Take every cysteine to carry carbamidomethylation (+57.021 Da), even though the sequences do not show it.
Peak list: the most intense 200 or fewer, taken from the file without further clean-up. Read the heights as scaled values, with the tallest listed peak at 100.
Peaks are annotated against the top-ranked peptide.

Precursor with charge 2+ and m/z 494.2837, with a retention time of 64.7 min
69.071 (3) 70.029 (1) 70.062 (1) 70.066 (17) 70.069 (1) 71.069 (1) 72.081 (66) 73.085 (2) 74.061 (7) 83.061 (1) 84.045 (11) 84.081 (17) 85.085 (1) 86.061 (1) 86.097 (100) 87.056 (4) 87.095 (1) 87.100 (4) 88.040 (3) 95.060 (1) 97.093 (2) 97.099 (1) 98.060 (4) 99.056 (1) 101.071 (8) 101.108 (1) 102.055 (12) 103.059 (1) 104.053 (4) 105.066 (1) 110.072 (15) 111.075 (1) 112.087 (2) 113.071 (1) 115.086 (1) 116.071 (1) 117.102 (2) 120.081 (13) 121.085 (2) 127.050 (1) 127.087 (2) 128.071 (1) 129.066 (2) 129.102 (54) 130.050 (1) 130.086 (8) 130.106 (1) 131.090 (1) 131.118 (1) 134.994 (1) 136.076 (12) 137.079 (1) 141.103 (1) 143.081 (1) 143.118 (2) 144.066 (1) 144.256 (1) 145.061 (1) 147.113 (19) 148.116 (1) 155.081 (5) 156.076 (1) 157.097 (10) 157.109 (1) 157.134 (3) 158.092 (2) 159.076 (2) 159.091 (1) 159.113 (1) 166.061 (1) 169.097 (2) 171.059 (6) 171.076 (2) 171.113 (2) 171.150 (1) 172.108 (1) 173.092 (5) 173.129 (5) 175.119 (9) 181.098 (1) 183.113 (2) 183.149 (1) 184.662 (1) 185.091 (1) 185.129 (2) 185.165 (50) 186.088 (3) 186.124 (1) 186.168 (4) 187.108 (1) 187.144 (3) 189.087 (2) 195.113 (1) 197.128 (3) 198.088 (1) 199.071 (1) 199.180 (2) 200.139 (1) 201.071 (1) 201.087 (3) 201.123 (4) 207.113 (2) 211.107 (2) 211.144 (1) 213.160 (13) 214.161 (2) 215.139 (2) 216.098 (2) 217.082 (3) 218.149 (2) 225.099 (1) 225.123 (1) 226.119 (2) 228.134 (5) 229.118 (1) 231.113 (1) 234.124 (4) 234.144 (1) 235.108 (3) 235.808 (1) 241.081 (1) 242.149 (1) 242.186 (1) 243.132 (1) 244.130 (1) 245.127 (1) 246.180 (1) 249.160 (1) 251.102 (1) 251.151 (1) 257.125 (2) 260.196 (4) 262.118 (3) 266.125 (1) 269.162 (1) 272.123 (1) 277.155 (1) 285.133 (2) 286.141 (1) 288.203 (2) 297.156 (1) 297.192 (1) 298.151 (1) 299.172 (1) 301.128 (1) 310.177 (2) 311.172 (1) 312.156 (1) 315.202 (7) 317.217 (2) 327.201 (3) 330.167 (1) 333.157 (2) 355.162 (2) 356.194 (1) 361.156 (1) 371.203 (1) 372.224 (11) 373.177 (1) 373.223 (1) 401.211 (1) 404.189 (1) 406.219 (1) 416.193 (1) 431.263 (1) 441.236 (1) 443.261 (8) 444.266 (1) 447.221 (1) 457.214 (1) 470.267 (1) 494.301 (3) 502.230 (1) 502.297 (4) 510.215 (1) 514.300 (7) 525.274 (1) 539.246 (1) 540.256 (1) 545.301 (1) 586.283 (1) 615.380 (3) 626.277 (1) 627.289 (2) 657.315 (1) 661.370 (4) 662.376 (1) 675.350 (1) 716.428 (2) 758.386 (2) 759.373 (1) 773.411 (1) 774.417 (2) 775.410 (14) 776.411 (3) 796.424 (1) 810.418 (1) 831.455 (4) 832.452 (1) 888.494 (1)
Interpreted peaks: y1 +K = 147.113; y2 +A = 218.149; y3 +P = 315.202; y4 +G = 372.224; y5 +A = 443.261; y6 +A = 514.300; y7 +F = 661.370; y8 +N = 775.410; y9 +I = 888.494; b2 +VI = 213.160; b3 +N = 327.201; b5 +FA = 545.301; y1-H2O = 129.102; y1-NH3 = 130.086; y2-H2O = 200.139; y2-NH3 = 201.123; y3-H2O = 297.192; y8-NH3 = 758.386; b3-NH3 = 310.177; a2 = 185.165; AG-CO internal = 101.071; AA-CO internal = 115.086; GP-CO internal = 127.087; AG internal = 129.066; PA-CO internal = 141.103; AA internal = 143.081; GP internal = 155.081; PA internal = 169.097; AGP internal = 226.119; IN internal = 228.134; NF-CO internal = 234.124; NF internal = 262.118; AAGP internal = 297.156; NFA internal = 333.157; P immonium = 70.066; V immonium = 72.081; K-NH3 immonium = 84.081; L/I immonium = 86.097; N immonium = 87.056; K immonium = 101.108; F immonium = 120.081; P immonium iso1 = 71.069; V immonium iso1 = 73.085; K-NH3 immonium iso1 = 85.085; L/I immonium iso1 = 87.100; F immonium iso1 = 121.085; y1-H2O iso1 = 130.106; y1-NH3 iso1 = 131.090; y1 iso1 = 148.116; a2 iso1 = 186.168; b2 iso1 = 214.161; y5 iso1 = 444.266; y7 iso1 = 662.376; y8 iso1 = 776.411
What it could be:
- VINFAAGPAK (prob. 0.99)
Molecular formula: C46H74N12O12; Precursor mass error: -2.1 ppm; Explained intensity: 66%; Bond coverage: 9 of 9; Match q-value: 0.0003

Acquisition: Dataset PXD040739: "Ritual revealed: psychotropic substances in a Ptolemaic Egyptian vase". Pulverized pottery (25 mg) extracted with TEAB, 50% acetonitrile and acetonitrile, then C18 desalted; or digested with trypsin on S-Trap after 5% SDS lysis. LC-MS/MS on a Q Exactive Plus. Recorded for this sample: material: archaeological vase residue (pulverized pottery); extract: SDS digest with trypsin (S-Trap). Protein digestion was performed with trypsin. Spectra were recorded on Q Exactive Plus using HCD fragmentation.